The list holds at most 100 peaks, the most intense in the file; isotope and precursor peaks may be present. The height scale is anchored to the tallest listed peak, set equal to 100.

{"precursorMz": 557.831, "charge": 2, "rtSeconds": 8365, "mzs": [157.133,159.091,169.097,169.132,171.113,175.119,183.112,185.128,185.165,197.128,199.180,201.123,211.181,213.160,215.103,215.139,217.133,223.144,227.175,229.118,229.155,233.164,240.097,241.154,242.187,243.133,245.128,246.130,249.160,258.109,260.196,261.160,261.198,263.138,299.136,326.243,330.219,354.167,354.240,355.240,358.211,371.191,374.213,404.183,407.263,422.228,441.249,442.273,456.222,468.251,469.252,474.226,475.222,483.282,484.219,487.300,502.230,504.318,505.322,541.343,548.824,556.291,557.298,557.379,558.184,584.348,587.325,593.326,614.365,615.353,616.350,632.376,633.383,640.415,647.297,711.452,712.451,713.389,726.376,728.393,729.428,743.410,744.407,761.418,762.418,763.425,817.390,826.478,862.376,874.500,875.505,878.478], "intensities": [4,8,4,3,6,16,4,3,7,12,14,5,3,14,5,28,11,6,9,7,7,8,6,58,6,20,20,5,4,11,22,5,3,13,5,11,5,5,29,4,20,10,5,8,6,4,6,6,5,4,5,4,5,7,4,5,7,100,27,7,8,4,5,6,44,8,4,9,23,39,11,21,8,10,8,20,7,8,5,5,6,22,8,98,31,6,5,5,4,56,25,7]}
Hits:
* [+27.9949]-VLLEQPFIK, 0.90
Matched intensity: 67%; Bond coverage: 6 of 8; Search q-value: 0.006; Neutral mass: 1113.647 Da; Order taken from the database: V1-L2, I8-K9
Fragment annotation: 199.180 [int. LL-CO], 213.160 [a2], 215.139 [int. LE-CO], 217.133 [int. PF-CO], 223.144 [b2-H2O], 227.175 [int. LL], 233.164 [int. FI-CO], 240.097 [int. EQ-H2O], 241.154 [b2], 242.187 [y2-H2O], 243.133 [int. LE], 245.128 [int. PF], 246.130 [int. PF isotope], 258.109 [int. EQ], 260.196 [y2], 261.160 [int. FI], 261.198 [y2 isotope], 326.243 [a3], 354.240 [b3], 355.240 [b3 isotope], 358.211 [int. PFI], 371.191 [int. LEQ], 407.263 [y3], 483.282 [b4], 502.230 [int. EQPF], 504.318 [y4], 505.322 [y4 isotope], 548.824 [precursor-H2O 2+], 593.326 [b5-H2O], 615.353 [y5-NH3], 632.376 [y5], 633.383 [y5 isotope], 743.410 [y6-H2O], 744.407 [y6-H2O isotope], 761.418 [y6], 762.418 [y6 isotope], 763.425 [y6 2nd isotope], 874.500 [y7], 875.505 [y7 isotope]

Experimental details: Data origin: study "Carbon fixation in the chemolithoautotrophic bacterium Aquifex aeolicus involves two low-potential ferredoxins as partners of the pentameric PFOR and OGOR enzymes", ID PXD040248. The sample originates from Aquifex aeolicus. Sample conditions: strain: VF5; material: cells; medium: SME mineral medium with thiosulfate under H2/CO2; time: late exponential phase; extract: total protein extract (5% SDS), S-Trap digestion. Protein digestion was performed with trypsin. Mass spectrometer: Q Exactive. Fragmentation method: HCD.